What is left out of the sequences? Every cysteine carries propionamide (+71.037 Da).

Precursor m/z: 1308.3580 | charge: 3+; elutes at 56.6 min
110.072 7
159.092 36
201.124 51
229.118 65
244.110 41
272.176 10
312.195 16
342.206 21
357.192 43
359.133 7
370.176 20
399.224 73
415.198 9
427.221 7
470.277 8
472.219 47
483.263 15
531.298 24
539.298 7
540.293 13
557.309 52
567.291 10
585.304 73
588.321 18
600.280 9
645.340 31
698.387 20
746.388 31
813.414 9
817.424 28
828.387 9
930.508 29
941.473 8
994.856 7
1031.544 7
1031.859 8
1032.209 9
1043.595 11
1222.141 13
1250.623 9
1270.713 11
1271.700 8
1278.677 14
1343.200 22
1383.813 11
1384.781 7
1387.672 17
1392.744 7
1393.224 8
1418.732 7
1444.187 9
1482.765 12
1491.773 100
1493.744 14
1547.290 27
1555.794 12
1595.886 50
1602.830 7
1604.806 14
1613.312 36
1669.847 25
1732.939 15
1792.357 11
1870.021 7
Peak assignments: 1491.773 = y28^2; 585.304 = b5; 399.224 = b4; 229.118 = b2; 557.309 = a5; 201.124 = a2; 1595.886 = y16; 472.219 = int GWID; 357.192 = int IGW; 244.110 = int GW; 1613.312 = y30^2; 159.092 = imm(W); 645.340 = y7; 746.388 = y8; 930.508 = y10; 817.424 = y9; 1547.290 = y29-17^2; 531.298 = y5; 1343.200 = y25^2; 342.206 = b3; 698.387 = b6; 588.321 = y6; 1732.939 = y17; 1604.806 = y30-17^2; 1278.677 = y24^2; 1222.141 = y23^2; 1482.765 = y28-18^2; 1555.794 = y29^2; 1270.713 = y13; 1383.813 = y14; 1043.595 = y11; 567.291 = b5-18; 813.414 = b7; 415.198 = int WID; 470.277 = int IIGW; 941.473 = b8; 1392.744 = y26^2; 427.221 = int PTVE; 1870.021 = y18; 110.072 = imm(H)
Leading candidate: DIIGWIDQPTVELSNQLMHHPDINLILATGGPGMVK
Certainty: probable
Also possible: none close
Monoisotopic mass: 3922.0121 Da
Mass error: +10.2 ppm
Matched intensity: 81%
Cleavages seen: 23 of 35
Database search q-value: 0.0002
Residues whose order the peaks leave open: D1-I2, P9-T10, S14-M18, P21-D22, N24-L25, P32-K36

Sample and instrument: The digestion used trypsin. MS/MS acquired on Q Exactive.